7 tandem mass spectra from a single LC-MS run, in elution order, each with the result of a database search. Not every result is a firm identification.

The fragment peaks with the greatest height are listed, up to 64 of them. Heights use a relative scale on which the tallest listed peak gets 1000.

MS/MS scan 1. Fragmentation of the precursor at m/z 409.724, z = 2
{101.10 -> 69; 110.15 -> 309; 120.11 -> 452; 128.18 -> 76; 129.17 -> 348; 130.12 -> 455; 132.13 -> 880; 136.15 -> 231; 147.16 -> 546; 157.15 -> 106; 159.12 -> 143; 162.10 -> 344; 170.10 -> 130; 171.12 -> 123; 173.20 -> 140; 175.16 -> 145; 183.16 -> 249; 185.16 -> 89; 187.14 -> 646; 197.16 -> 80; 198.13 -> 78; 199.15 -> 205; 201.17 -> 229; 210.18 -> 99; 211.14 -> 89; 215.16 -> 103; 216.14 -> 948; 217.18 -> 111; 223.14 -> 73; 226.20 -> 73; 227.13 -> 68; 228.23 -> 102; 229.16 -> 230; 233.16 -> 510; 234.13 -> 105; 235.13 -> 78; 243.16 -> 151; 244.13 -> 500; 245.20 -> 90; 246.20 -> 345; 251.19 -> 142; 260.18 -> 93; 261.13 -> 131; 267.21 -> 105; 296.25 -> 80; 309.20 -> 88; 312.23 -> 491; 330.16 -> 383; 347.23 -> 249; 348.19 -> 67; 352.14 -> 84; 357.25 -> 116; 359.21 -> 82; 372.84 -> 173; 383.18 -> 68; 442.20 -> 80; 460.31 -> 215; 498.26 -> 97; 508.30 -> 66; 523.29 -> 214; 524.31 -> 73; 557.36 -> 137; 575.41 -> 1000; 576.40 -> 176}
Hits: none found

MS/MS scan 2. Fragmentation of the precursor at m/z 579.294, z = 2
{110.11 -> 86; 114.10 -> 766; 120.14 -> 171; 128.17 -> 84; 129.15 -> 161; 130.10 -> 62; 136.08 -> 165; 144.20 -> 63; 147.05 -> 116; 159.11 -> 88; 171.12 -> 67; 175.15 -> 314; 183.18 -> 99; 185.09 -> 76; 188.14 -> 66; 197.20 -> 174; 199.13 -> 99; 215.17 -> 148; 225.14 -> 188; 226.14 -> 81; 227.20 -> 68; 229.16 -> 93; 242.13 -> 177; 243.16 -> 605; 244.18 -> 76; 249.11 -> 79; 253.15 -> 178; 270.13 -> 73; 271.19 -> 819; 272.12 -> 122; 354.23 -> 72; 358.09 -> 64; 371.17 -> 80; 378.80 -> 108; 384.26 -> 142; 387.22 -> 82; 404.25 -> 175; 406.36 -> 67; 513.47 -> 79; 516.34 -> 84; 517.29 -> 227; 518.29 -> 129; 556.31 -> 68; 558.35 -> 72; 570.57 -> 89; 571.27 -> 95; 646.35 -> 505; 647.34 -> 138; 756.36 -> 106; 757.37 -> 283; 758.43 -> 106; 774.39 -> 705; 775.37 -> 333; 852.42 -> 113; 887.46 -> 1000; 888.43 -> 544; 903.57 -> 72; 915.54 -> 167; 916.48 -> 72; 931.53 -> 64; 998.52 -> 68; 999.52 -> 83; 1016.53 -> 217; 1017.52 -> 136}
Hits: unassigned

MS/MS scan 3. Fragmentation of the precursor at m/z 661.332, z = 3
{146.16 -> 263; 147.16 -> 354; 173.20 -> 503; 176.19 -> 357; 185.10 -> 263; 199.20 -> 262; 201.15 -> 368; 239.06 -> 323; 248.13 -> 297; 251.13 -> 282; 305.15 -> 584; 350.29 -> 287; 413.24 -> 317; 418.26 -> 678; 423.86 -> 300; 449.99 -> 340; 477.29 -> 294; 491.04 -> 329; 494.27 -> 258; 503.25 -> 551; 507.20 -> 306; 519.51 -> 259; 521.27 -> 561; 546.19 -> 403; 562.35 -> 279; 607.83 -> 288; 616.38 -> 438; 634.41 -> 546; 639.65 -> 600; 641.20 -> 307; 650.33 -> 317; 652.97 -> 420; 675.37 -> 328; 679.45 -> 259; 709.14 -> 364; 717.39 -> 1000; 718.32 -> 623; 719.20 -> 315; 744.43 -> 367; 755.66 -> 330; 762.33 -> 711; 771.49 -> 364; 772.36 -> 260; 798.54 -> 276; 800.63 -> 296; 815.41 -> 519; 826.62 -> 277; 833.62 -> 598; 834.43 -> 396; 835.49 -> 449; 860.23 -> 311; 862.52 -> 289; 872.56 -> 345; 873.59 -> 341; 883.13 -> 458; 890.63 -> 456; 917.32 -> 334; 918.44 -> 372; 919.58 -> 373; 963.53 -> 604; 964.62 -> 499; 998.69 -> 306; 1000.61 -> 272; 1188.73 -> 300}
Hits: unidentified

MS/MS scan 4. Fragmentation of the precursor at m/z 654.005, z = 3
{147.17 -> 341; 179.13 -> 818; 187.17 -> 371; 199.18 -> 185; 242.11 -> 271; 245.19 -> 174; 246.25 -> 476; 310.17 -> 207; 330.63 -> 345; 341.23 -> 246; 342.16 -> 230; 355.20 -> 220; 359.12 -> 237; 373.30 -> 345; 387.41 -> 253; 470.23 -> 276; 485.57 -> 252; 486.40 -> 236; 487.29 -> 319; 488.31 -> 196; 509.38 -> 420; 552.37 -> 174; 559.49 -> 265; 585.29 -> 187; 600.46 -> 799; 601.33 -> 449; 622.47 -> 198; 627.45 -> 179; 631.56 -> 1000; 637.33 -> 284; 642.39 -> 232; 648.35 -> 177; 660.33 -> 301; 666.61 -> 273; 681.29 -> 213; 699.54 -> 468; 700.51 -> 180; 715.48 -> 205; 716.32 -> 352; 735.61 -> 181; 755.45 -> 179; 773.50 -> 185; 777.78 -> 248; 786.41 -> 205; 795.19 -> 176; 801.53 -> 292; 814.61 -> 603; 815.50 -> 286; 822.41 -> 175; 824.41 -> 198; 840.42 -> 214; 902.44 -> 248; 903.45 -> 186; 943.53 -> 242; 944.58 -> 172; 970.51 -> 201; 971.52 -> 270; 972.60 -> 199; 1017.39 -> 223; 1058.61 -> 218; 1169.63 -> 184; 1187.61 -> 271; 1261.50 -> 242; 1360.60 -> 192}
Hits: unknown

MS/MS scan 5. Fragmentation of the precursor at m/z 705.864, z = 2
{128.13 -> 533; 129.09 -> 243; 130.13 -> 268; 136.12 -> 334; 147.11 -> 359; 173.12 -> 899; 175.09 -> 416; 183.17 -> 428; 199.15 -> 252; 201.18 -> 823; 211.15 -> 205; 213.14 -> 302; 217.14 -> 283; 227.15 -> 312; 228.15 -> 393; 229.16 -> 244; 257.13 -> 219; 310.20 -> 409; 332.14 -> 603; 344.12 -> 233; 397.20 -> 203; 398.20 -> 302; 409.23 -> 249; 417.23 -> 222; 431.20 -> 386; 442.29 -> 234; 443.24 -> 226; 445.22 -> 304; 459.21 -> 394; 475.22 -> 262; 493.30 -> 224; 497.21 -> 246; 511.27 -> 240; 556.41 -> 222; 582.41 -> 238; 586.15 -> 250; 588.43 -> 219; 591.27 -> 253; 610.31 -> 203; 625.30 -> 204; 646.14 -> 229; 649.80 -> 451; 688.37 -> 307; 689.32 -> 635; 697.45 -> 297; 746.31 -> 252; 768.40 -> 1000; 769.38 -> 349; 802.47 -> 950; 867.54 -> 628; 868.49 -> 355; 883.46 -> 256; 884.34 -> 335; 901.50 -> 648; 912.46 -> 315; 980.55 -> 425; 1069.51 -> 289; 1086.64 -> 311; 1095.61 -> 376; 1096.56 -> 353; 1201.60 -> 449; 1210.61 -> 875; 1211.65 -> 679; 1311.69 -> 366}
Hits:
1. AGKRFEIAC(nem)YK [0.35]
2. EAMVAFFNAAIAR [0.30]
3. another sequence or form [0.35]
Another sequence also explains some of the peaks.
Fragment ions for the first candidate:
130.13: y1-NH3
136.12: imm. Y
147.11: y1
257.13: b3
310.20: y2
417.23: y6-H2O²⁺
591.27: y4-H2O
689.32: b6
802.47: b7

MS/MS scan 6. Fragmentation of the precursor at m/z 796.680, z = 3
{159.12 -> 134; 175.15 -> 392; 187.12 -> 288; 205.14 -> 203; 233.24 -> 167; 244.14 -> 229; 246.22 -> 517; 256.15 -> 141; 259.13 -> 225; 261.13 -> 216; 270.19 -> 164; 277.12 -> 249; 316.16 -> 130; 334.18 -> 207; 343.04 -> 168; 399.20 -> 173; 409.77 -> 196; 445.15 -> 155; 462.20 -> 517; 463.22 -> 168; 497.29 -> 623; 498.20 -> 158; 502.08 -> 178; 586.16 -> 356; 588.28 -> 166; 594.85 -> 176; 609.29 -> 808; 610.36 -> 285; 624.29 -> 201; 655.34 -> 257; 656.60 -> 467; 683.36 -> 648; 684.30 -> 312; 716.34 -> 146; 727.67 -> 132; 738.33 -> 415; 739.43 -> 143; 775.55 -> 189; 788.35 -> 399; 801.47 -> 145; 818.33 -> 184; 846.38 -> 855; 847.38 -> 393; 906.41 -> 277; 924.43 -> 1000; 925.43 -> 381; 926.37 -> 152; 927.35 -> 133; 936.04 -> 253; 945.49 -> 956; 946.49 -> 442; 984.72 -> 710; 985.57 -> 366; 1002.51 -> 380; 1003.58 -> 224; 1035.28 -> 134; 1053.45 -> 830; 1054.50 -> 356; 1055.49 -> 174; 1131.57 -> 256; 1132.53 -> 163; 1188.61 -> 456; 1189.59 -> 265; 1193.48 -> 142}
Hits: not identified

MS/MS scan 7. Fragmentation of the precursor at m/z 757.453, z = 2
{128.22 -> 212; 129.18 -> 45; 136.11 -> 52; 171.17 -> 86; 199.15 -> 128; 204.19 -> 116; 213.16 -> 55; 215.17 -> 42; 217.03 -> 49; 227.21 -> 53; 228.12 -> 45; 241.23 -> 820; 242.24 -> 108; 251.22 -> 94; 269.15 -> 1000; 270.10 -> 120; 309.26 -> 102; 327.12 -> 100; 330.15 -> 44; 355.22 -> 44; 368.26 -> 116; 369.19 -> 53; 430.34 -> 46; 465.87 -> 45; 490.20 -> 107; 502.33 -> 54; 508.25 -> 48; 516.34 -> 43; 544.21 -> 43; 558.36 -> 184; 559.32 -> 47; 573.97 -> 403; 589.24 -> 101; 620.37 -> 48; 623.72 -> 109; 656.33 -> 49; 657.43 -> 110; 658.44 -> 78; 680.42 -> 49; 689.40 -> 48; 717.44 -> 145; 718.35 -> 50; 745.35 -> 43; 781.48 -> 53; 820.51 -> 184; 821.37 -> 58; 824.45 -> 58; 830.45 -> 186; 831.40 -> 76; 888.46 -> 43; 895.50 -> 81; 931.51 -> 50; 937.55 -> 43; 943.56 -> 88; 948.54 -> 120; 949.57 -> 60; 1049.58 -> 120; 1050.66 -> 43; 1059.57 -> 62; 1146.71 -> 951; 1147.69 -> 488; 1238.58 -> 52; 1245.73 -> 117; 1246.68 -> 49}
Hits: none found

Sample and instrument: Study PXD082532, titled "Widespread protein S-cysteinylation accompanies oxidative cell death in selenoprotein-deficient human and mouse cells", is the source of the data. The study's record names Homo sapiens and Mus musculus. In situ TCA precipitation, lysis with NEM thiol blocking, acetone re-precipitation, in-gel trypsin digestion; C18 nanoLC 130-min gradient, Orbitrap Fusion Lumos with FAIMS (-40/-55/-70 V), DDA with HCD and ion-trap MS2. Experimental condition: extract: in-gel tryptic digest. The peptides come from proteins digested with trypsin. Spectra from Orbitrap Fusion Lumos, fragmentation method HCD. The fragment scans are low resolution (about ±0.5 m/z).